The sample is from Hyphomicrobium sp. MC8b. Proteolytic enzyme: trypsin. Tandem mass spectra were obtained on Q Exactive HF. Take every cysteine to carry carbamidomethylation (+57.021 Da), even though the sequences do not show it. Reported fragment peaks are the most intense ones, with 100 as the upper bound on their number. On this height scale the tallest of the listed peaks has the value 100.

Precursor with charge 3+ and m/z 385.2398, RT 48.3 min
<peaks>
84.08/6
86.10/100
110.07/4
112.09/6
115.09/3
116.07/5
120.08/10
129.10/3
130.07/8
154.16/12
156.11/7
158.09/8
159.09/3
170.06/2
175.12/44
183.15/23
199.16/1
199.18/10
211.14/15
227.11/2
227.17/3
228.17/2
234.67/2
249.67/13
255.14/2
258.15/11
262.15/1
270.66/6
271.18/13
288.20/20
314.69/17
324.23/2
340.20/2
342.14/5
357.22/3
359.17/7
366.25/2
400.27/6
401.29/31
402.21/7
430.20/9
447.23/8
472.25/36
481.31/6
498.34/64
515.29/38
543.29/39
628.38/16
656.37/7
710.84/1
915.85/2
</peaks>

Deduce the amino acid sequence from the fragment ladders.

Precursor neutral mass is 1152.698 Da (m/z 385.2398, charge state 3+).

The y ladder begins at 19.018 (water plus a proton) and is read from the C-terminus:
y1 175.12: +156.10 = R
y2 288.20: +113.08 = L/I
y3 401.29: +113.09 = L/I
y4 498.34: +97.05 = P
Step from the final y ion to the whole peptide (MH+): 655.36 = residues left unassigned

b-ion series, N-terminus onward, starting at 1.007 (a proton):
b? 357.22: +356.21 = residues left unassigned
b? 472.25: +115.03 = D
b? 543.29: +71.04 = A
b? 656.37: +113.08 = L/I

That gives [356.21]DALPLLR; these steps do not settle the rest. Leu and Ile weigh the same, so both are written L.

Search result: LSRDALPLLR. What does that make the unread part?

356.21 Da is LSR, whose residues add up to 356.217.
Whole peptide: calculated 1152.698 Da, measured 1152.698.

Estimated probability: 99%
Labelled peaks: 175.12 y1+ | 288.20 y2+ | 401.29 y3+ | 498.34 y4+ | 249.67 y4++ | 357.22 b3+ | 472.25 b4+ | 543.29 b5+ | 656.37 b6+ | 158.09 y1-NH3+ | 271.18 y2-NH3+ | 481.31 y4-NH3+ | 340.20 b3-NH3+ | 515.29 a5+ | 628.38 a6+ | 183.15 int(LP-CO) | 199.18 int(LL-CO) | 211.14 int(LP) | 227.17 int(LL) | 324.23 int(LPL) | 359.17 int(SRD) | 430.20 int(SRDA) | 86.10 imm(L/I) | 112.09 imm(R-NH3)